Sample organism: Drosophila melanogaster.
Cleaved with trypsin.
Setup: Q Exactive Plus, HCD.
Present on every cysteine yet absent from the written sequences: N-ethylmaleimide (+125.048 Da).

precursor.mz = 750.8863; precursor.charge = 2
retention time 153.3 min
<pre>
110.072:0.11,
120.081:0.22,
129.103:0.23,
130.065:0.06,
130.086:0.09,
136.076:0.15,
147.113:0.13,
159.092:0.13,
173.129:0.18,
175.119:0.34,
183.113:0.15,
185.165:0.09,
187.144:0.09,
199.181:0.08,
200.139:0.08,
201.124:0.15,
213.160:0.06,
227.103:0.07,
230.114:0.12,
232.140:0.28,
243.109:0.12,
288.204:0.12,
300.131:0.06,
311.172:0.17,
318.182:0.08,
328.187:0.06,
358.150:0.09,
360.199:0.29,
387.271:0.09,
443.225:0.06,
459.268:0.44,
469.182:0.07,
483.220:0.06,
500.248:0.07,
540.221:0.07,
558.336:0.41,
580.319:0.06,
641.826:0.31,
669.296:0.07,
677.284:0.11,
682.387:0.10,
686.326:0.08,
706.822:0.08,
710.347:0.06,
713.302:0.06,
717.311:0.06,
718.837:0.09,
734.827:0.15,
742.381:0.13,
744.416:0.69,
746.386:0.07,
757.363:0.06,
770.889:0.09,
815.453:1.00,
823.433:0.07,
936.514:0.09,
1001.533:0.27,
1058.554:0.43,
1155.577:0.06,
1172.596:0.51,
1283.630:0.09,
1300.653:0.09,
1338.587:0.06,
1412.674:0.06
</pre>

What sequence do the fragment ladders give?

Precursor m/z 750.8863 at 2+ works out to 1499.758 Da neutral mass.

y ladder (C-terminus first), start = water + proton (19.018):
y1 175.119: +156.101 = R
y2 232.140: +57.021 = G
y3 360.199: +128.059 = Q
y4 459.268: +99.069 = V
y5 558.336: +99.068 = V
y6 744.416: +186.080 = W
y7 815.453: +71.037 = A
y8 1001.533: +186.080 = W
y9 1058.554: +57.021 = G
y10 1172.596: +114.042 = N
y11 1300.653: +128.057 = Q
From the last y ion up to MH+: 200.11 = a gap that may be L/I + S, or T + V (this step gives no order)

b series read N-terminus first; origin at a proton (1.007):
b2 201.124: +200.117 = a gap that may be L/I + S, or T + V (this step gives no order)
b4 443.225: +242.101 = a gap that may be N + Q (this step gives no order)
b5 500.248: +57.023 = G
b6 686.326: +186.078 = W
b7 757.363: +71.037 = A

Together the steps give <200.117>QNGWAWVVQGR, with each open stretch written as its mass.

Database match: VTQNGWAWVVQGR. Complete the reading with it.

The gap of 200.117 is VT, calculated 200.116.
Whole peptide: calculated 1499.763 Da, measured 1499.758.

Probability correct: 99%
Annotation: imm. W 159.092 | a2 173.129 | y1 175.119 | b2-H2O 183.113 | b2 201.124 | internal-TQ 230.114 | y2 232.140 | internal-QN 243.109 | internal-QNG 300.131 | b3-H2O 311.172 | internal-NGW 358.150 | y3 360.199 | b4 443.225 | y4 459.268 | b5-NH3 483.220 | b5 500.248 | y5 558.336 | b6-NH3 669.296 | b6 686.326 | precursor-NH3++ 742.381 | y6 744.416 | b7 757.363 | y7 815.453 | y8 1001.533 | y9 1058.554 | y10-NH3 1155.577 | y10 1172.596 | y11-NH3 1283.630 | y11 1300.653